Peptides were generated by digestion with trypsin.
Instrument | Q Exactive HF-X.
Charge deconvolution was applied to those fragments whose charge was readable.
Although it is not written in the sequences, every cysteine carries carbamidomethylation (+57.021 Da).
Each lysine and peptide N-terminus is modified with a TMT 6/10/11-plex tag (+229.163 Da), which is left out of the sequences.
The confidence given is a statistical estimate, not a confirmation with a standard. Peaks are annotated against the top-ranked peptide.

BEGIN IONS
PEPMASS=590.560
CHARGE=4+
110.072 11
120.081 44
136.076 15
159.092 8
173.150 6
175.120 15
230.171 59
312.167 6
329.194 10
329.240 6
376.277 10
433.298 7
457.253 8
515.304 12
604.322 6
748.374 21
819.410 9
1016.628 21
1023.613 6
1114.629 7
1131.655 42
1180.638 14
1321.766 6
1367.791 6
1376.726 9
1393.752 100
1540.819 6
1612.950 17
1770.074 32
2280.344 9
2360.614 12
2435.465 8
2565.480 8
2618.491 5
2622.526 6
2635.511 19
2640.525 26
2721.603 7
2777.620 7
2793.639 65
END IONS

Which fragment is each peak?
immonium F = 120.081 | y1 = 175.120 | whole tag = 230.171 | y3-NH3 = 312.167 | y3 = 329.194 | y4 = 457.253 | y5 = 604.322 | y7 = 748.374 | y8 = 819.410 | b5 = 1016.628 | b6-NH3 = 1114.629 | b6 = 1131.655 | b8-NH3 = 1376.726 | b8 = 1393.752 | b9 = 1540.819

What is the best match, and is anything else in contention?
RKGTDDFDFAGSFQGPR - 99%

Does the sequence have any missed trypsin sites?
Yes: after R1 and K2 (2 in all).

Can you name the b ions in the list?
b5, b6, b8 and b9.

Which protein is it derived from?
CCAAT/enhancer-binding protein zeta (CEBPZ, Q03701), residues 948 to 964.